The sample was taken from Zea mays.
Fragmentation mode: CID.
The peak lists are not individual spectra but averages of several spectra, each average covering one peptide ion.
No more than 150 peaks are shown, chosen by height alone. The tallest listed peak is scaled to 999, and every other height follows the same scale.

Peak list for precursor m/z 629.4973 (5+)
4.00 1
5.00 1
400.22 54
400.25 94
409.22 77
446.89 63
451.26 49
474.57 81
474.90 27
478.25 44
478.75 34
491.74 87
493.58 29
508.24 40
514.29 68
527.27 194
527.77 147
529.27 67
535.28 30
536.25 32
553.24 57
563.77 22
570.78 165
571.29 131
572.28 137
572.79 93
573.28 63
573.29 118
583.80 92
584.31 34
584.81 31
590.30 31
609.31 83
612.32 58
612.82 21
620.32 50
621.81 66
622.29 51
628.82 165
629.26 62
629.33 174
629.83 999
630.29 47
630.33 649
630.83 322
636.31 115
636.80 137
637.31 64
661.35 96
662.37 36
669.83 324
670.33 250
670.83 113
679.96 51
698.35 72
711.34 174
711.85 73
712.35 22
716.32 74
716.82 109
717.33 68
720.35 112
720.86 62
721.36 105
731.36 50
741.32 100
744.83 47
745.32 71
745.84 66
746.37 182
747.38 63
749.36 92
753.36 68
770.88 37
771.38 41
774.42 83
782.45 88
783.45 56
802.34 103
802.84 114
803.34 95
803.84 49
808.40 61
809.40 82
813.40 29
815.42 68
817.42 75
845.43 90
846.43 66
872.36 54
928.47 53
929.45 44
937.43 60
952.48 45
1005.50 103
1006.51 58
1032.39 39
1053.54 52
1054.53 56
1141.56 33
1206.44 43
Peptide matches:
1) PGLHGFHVHALGDTTN[+0.9840]GC[+57.0215]MSTGPHFNPVGK | 95%
Mods: deamidation on N16 and carbamidomethylation on C18
Calculated monoisotopic mass: 3142.4502 Da
Share of listed intensity explained: 45%
Species: Zea mays
Stretches of unproven order: P1-F6, S20-T21, G22-H24, P27-K30
Peak annotations: 400.25 [y4], 446.89 [b13 3+], 491.74 [b9 2+], 514.29 [y5], 527.27 [b10 2+], 527.77 [b10 2+ isotope], 570.78 [y11 2+], 571.29 [y11 2+ isotope], 583.80 [b11 2+], 584.31 [b11 2+ isotope], 584.81 [b11 2+ 2nd isotope], 609.31 [b6], 612.32 [b12 2+], 612.82 [b12 2+ isotope], 636.31 [y12 2+], 636.80 [y12 2+ isotope], 637.31 [y12 2+ 2nd isotope], 661.35 [y6], 662.37 [y6 isotope], 669.83 [b13 2+], 670.33 [b13 2+ isotope], 670.83 [b13 2+ 2nd isotope], 711.34 [b14-H2O 2+], 711.85 [b14-H2O 2+ isotope], 712.35 [b14-H2O 2+ 2nd isotope], 716.32 [y13 2+], 716.82 [y13 2+ isotope], 717.33 [y13 2+ 2nd isotope], 720.35 [b14 2+], 720.86 [b14 2+ isotope], 721.36 [b14 2+ 2nd isotope], 744.83 [y14 2+], 745.32 [y14 2+ isotope], 746.37 [b7], 747.38 [b7 isotope], 770.88 [b15 2+], 771.38 [b15 2+ isotope], 802.34 [y15 2+], 802.84 [y15 2+ isotope], 803.34 [y15 2+ 2nd isotope], 803.84 [y15 2+ 3rd isotope], 845.43 [b8], 846.43 [b8 isotope], 952.48 [y9], 1053.54 [b10], 1054.53 [b10 isotope]